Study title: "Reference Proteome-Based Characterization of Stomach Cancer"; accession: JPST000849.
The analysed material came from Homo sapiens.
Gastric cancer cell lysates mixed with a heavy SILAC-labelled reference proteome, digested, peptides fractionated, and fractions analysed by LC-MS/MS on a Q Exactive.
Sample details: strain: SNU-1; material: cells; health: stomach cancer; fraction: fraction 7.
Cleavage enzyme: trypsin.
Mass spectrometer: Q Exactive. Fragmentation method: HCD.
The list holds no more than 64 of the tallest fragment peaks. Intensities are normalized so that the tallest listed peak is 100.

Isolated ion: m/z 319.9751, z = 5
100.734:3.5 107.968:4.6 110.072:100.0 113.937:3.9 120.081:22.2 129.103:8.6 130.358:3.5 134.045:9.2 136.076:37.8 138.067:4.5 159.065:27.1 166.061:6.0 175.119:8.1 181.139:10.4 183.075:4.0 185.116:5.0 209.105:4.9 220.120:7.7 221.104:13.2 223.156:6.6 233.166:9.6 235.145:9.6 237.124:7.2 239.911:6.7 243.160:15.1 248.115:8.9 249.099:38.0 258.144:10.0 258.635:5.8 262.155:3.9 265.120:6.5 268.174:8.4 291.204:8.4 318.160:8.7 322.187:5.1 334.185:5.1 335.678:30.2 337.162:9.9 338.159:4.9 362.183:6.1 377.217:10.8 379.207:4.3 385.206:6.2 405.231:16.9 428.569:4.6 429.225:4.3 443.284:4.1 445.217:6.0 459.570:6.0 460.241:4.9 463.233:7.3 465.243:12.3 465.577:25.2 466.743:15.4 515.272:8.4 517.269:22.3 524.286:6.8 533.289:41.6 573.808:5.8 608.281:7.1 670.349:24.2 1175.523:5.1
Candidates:
1. LAQHITYVHQHSR(+6): confident, 99%
Modifications: a heavy SILAC label on R13
Monoisotopic mass: 1594.8424 Da
Matched intensity: 49%
Backbone bonds with an ion: 9 of 12
Measured neutral mass: 1594.839 Da
Residues the ladder does not order: L1-Q3, Y7-V8
Ion assignments:
- Imm-H, 110.072
- Imm-Y, 136.076
- y(1), 181.139
- TY-28 internal, 237.124
- y(4)-18(2+), 258.144
- y(4)-17(2+), 258.635
- TY internal, 265.120
- y(2), 268.174
- y(5)(2+), 335.678
- AQH internal, 337.162
- QHI internal, 379.207
- y(3), 405.231
- y(10)(3+), 428.569
- y(7)(2+), 466.743
- y(4)-18, 515.272
- y(8)(2+), 517.269
- y(4), 533.289
- y(9)(2+), 573.808
- y(5), 670.349